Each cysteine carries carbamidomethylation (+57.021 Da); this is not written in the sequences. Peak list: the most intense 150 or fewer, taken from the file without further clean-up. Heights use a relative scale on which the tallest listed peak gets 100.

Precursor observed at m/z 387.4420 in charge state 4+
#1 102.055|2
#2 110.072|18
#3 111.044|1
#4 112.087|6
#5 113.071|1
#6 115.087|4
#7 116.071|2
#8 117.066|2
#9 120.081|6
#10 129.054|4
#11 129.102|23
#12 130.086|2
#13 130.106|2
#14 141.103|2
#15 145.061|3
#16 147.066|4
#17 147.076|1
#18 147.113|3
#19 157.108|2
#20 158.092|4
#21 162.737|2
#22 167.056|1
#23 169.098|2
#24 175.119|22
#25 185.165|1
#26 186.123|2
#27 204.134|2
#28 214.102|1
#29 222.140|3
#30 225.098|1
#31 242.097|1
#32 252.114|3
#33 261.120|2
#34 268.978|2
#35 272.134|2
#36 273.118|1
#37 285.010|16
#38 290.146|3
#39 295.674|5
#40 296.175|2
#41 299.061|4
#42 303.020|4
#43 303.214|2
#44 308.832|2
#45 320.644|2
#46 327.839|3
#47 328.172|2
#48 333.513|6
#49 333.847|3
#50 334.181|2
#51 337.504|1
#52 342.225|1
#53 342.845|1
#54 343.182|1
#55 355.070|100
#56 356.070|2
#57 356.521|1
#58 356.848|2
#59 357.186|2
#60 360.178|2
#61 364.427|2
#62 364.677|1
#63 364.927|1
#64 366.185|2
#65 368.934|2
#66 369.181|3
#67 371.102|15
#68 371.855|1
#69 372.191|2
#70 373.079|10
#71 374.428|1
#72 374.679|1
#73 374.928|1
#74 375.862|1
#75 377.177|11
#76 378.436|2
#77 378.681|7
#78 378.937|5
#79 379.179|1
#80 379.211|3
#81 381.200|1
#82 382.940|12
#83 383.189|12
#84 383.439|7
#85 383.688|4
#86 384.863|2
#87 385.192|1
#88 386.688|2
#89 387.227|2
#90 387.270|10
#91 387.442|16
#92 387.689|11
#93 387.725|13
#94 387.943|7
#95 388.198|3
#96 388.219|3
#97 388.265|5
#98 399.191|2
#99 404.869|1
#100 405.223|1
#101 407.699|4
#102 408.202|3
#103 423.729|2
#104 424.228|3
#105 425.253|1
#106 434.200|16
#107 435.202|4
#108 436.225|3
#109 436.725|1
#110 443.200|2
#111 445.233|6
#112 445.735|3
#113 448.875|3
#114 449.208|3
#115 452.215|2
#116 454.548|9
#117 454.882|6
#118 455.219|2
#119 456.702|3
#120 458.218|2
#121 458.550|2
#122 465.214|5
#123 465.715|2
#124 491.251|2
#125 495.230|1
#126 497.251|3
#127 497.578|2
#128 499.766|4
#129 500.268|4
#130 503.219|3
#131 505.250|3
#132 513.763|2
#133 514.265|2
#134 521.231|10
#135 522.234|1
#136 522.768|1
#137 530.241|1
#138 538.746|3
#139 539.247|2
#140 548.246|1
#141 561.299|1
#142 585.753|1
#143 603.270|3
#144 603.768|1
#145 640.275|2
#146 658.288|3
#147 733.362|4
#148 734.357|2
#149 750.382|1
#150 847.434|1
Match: GKREFDRHSGSDR - confident, 99%
Mods: none
Formula: C62H99N25O22
Calculated mass: 1545.7396 Da
Share of listed intensity explained: 43%
Bonds covered: 12 of 12
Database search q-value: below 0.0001
Protein match: SERPINE1 mRNA-binding protein 1 (SERBP1, Q8NC51)
Position in protein: 189-201
Species: Homo sapiens
Order not shown by the fragments: none
Assignments: y1 175.119 | y2 290.146 | y3 377.177 | y4 434.200 | y5 521.231 | y5^2 261.120 | y6 658.288 | y7^2 407.699 | y7^3 272.134 | y8^2 465.214 | y9^2 538.746 | y10^2 603.270 | y11^3 454.548 | y12^3 497.251 | b2 186.123 | b3 342.225 | b6 733.362 | b7^2 445.233 | b8^2 513.763 | b8^3 342.845 | b9^3 371.855 | b12^3 458.218 | y1-H2O 157.108 | y1-NH3 158.092 | y2-NH3 273.118 | y5-H2O 503.219 | y5-H2O^2 252.114 | y6-H2O 640.275 | y6-H2O^2 320.644 | y7-NH3^2 399.191 | y8-NH3^2 456.702 | y9-NH3^2 530.241 | b2-NH3 169.098 | b7-H2O^2 436.225 | b8-NH3^2 505.250 | p-H2O^4 382.940 | p-NH3^4 383.189 | p^4 387.442 | internal-RHS 381.200 | internal-REFD 548.246 | immonium E 102.055 | immonium H 110.072 | immonium R-NH3 112.087 | immonium F 120.081 | b8^3 iso1 343.182 | p-NH3^4 iso1 383.439 | p-NH3^4 iso2 383.688 | p^4 iso1 387.689 | p^4 iso2 387.943 | y7^2 iso1 408.202 | y4 iso1 435.202 | b7-H2O^2 iso1 436.725 | b7^2 iso1 445.735 | y11^3 iso1 454.882 | y11^3 iso2 455.219 | b12^3 iso1 458.550 | y8^2 iso1 465.715 | b8^2 iso1 514.265 | y5 iso1 522.234 | y9^2 iso1 539.247 | y10^2 iso1 603.768

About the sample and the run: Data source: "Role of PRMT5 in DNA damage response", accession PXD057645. Origin (species): Homo sapiens. Proteins were subjected to digestion with trypsin. Fragmentation by HCD; spectra measured on Orbitrap Exploris 240.